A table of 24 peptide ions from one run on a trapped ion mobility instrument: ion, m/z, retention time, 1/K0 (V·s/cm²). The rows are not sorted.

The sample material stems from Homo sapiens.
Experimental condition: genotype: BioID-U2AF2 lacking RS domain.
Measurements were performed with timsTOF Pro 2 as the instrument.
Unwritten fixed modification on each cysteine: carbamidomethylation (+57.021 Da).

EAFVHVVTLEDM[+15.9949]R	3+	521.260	60.5	0.823
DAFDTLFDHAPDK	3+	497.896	72.6	0.814
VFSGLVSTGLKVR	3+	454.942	61.9	0.823
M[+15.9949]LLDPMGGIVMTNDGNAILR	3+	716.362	91.6	1.012
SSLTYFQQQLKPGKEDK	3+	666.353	52.4	0.915
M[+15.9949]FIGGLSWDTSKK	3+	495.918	61.7	0.858
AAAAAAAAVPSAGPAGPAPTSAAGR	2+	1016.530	52.3	1.237
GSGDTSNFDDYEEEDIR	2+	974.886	57.5	1.128
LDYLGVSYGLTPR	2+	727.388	76.9	1.064
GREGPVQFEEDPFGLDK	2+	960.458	71.4	1.161
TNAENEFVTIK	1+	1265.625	54.5	1.421
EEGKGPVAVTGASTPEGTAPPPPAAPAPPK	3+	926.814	56.3	1.079
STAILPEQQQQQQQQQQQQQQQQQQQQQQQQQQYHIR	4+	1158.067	47.9	1.008
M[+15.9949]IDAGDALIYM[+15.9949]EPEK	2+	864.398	63.9	1.096
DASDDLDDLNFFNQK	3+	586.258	85.8	0.872
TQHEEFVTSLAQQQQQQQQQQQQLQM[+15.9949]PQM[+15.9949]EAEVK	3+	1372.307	59.0	1.206
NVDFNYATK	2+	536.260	46.3	0.888
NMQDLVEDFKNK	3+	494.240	62.2	0.813
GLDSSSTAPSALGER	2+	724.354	46.3	1.016
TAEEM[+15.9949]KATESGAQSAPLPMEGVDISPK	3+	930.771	63.7	1.006
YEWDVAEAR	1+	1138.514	56.3	1.422
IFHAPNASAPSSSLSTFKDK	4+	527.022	53.8	0.888
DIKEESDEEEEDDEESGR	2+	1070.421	32.9	1.157
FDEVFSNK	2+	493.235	48.4	0.844